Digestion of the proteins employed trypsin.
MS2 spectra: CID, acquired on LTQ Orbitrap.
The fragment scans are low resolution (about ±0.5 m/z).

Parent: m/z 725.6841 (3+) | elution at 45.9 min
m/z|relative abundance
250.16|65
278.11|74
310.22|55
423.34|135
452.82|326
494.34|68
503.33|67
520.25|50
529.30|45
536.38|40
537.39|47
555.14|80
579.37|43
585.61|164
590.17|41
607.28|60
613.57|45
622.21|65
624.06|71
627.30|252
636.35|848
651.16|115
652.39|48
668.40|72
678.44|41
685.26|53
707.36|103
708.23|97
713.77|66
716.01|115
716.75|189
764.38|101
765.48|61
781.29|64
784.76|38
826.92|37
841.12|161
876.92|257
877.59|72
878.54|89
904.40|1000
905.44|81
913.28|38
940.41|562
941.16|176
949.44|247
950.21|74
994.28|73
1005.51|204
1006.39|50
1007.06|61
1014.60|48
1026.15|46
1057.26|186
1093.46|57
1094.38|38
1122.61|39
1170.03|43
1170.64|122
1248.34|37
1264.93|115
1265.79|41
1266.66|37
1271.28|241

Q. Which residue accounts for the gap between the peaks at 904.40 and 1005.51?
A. The observed gap, 101.11, agrees with the residue mass of threonine (T), 101.05.

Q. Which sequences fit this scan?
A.
1. NYPGM(+15.99)TFTELTPEAIAEFK, very high, 98%

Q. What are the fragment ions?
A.
| m/z | ion |
|---|---|
| 250.16 | a2 |
| 278.11 | b2 |
| 423.34 | y3 |
| 452.82 | y8++ |
| 503.33 | y9++ |
| 520.25 | b9-H2O++ |
| 529.30 | b9++ |
| 579.37 | b5 |
| 585.61 | b10++ |
| 607.28 | y5 |
| 627.30 | b11-H2O++ |
| 636.35 | b11++ |
| 678.44 | y6 |
| 841.12 | b15++ |
| 876.92 | b16++ |
| 904.40 | y8 |
| 905.44 | y8 isotope |
| 940.41 | y17-H2O++ |
| 949.44 | y17++ |
| 1005.51 | y9 |
| 1006.39 | y9 isotope |
| 1057.26 | b9 |
| 1170.64 | b10 |
| 1271.28 | b11 |

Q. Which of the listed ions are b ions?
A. b2, b5, b9, b10, b11, b15 and b16.

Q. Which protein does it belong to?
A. 2,3-diketo-L-gulonate-binding periplasmic protein YiaO (yiaO_1, A0A136WHI4, Anaerotignum neopropionicum), residues 319 to 337.

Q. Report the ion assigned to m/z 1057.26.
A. The ion b9 gives the peak at m/z 1057.26; it corresponds to the first 9 residues (NYPGMTFTE), charge 1+.